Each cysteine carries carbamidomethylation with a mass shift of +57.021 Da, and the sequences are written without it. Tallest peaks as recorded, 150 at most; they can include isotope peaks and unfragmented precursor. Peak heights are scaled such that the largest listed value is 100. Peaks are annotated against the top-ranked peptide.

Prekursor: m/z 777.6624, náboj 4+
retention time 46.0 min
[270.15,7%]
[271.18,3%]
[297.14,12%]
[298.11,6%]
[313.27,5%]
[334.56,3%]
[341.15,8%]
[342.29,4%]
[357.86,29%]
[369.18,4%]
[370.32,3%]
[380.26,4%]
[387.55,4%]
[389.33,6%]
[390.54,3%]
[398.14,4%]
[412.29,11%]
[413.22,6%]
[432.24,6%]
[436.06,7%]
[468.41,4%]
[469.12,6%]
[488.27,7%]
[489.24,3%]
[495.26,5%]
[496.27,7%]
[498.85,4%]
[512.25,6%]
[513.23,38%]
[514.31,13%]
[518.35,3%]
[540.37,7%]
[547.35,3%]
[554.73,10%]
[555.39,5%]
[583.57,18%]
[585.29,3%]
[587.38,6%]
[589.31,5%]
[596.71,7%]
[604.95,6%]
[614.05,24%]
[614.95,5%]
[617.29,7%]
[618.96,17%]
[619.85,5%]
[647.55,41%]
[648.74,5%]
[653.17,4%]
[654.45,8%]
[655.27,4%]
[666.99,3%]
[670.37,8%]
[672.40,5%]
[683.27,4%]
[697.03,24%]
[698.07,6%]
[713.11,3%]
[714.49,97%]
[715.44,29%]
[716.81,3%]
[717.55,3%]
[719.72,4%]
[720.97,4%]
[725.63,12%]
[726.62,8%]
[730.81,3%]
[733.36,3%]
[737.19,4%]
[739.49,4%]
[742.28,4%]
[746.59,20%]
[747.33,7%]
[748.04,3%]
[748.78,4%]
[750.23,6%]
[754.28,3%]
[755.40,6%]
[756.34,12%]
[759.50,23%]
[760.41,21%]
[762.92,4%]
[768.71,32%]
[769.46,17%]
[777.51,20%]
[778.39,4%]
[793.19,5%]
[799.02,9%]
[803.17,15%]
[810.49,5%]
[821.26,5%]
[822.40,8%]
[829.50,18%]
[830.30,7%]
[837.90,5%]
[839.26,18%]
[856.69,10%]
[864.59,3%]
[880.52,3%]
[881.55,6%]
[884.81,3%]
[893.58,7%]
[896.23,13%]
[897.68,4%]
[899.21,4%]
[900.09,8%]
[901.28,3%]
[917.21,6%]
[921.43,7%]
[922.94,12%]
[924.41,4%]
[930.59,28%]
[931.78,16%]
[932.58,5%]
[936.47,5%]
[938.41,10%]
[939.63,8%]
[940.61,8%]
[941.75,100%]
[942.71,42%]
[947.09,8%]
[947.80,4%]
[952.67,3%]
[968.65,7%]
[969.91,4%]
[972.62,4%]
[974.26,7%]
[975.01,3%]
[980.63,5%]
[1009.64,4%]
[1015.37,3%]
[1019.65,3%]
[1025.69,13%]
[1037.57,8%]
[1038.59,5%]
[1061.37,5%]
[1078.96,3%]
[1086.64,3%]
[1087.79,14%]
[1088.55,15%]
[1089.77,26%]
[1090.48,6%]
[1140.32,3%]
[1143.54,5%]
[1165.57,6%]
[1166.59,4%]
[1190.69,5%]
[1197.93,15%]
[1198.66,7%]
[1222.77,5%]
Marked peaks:
mz,ion
270.15,b3
357.86,y6^2+
389.33,y3
412.29,b5
540.37,b7
614.05,y11^2+
714.49,y6
715.44,y6 iso1
799.02,b25^3+
829.50,y7
930.59,y8
931.78,y8 iso1
941.75,b20^2+
1025.69,b22^2+
1089.77,b23^2+
1197.93,b25^2+
Ranking:
- AVVAAGAQTEGHIVNLGHGVPAQTDPEVLTR: secure, 99%
PTMs: none
Elemental formula: C134H219N41O44
Calculated mass: 3106.6160 Da
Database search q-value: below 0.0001
Taxon: Cutibacterium granulosum

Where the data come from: Species sampled: Cutibacterium granulosum DSM 20700. The digestion used trypsin. Precursors were fragmented using CID; instrument: Orbitrap Fusion Lumos. MS2 resolution: low (0.5 m/z tolerance).